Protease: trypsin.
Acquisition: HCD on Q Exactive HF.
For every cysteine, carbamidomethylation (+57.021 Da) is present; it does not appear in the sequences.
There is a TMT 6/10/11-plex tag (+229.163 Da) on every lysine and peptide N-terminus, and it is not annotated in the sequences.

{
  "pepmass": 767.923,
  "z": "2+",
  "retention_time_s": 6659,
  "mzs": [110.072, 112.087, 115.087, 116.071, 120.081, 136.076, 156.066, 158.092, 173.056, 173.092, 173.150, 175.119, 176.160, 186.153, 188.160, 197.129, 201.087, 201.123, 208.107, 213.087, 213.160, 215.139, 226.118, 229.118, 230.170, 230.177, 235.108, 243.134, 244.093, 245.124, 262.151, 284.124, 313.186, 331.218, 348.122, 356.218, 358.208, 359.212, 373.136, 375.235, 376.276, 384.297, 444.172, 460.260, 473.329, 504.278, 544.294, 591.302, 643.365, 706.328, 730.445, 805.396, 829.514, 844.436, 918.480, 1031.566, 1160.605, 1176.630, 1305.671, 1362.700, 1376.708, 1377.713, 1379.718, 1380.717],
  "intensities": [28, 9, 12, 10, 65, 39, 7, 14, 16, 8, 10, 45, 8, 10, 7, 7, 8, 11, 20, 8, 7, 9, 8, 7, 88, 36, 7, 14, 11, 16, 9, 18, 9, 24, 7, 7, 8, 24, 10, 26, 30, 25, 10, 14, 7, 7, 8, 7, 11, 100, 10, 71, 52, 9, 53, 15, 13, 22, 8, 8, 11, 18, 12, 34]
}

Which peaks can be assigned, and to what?
175.119 → y(1) +R
262.151 → y(2) +S
375.235 → y(3) +I
504.278 → y(4) +E
730.445 → y(6) +LL
829.514 → y(7) +V
1176.630 → y(10) +TMD
359.212 → b(1) +E
460.260 → b(2) +T
591.302 → b(3) +M
706.328 → b(4) +D
805.396 → b(5) +V
918.480 → b(6) +L
1031.566 → b(7) +L
1160.605 → b(8) +E
158.092 → y(1)-NH3
245.124 → y(2)-NH3
358.208 → y(3)-NH3
331.218 → a(1)
201.123 → internal IS
213.160 → internal VL
215.139 → internal LE-CO
243.134 → internal LE
348.122 → internal TMD
356.218 → internal LLE
112.087 → immonium R-NH3
230.170 → cleaved tag

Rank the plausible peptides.
ETMDVLLEISR
Match confidence: 0.99
Also possible: -

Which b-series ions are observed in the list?
b1, b2, b3, b4, b5, b6, b7 and b8.

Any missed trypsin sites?
Count: 0.